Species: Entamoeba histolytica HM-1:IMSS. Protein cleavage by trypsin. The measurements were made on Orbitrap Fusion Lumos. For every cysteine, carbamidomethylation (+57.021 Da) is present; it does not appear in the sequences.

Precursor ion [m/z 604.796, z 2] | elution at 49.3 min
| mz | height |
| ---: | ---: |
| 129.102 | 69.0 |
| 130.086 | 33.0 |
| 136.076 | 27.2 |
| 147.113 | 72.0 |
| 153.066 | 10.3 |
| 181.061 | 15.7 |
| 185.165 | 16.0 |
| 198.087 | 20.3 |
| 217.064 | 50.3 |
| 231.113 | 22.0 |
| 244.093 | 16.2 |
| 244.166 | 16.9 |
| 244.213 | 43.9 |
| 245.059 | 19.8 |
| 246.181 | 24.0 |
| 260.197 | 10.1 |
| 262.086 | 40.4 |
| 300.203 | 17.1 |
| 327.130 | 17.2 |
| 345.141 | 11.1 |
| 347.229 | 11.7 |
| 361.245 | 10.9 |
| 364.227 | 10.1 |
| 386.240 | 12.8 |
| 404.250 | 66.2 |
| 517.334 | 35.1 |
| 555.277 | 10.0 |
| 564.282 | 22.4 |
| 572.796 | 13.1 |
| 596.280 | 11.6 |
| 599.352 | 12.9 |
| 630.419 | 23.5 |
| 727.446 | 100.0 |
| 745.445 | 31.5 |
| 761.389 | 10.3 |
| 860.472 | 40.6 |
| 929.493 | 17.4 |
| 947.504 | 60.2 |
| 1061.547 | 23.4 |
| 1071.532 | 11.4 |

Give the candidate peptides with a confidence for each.
M(+15.99)NSDDLLGTVK
Est. probability: 0.99

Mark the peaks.
147.113 is y1; 129.102 is y1-18; 404.250 is y4; 947.504 is y9; 860.472 is y8; 262.086 is b2; 517.334 is y5; 130.086 is y1-17; 745.445 is y7; 246.181 is y2; 630.419 is y6; 1061.547 is y10; 198.087 is b2-64; 245.059 is b2-17; 929.493 is y9-18; 572.796 is parent-64(2+); 386.240 is y4-18; 347.229 is y3; 596.280 is parent-17(2+)

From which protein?
C2 domain containing protein (EHI_069950, C4MA60), residues 73 to 83.

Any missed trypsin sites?
No site was missed.